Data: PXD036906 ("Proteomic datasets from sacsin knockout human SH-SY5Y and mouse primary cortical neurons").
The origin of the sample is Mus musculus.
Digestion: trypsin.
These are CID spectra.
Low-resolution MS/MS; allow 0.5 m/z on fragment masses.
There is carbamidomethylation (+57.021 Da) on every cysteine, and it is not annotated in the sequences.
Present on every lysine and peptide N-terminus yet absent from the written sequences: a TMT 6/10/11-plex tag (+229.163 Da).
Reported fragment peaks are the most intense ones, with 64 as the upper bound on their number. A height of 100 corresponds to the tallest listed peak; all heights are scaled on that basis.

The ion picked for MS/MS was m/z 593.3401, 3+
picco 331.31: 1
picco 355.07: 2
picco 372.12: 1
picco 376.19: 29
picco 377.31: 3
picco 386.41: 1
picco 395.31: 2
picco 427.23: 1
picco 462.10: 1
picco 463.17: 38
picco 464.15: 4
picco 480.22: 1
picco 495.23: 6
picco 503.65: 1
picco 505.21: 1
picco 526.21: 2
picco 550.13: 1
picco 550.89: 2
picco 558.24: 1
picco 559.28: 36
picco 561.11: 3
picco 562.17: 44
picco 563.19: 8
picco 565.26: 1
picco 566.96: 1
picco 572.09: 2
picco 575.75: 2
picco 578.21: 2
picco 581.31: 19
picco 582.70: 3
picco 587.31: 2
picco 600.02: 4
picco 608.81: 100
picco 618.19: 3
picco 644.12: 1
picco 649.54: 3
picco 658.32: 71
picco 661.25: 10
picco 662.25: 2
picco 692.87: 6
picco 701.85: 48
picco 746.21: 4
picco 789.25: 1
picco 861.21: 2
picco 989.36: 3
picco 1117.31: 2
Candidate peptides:
- SSTIQDQQVVSK - 99%
PTMs: only the fixed ones
Formula: C70[13C]8H134N18[15N]2O26
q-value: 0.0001
Protein: Actin-binding protein WASF3 (Wasf3, Q8VHI6)
Order not fixed by the main ion series: S1-I4, D6-Q7
Fragment annotation:
y1: 376.19
y1+i: 377.31
y5²⁺: 395.31
y2: 463.17
y2+i: 464.15
b7²⁺: 495.23
b8²⁺: 559.28
y3: 562.17
y3+i: 563.19
y8²⁺: 581.31
parent-H2O³⁺: 587.31
b9²⁺: 608.81
b4: 618.19
b10²⁺: 658.32
y4: 661.25
y4+i: 662.25
b11-H2O²⁺: 692.87
b11²⁺: 701.85
b5: 746.21
b7: 989.36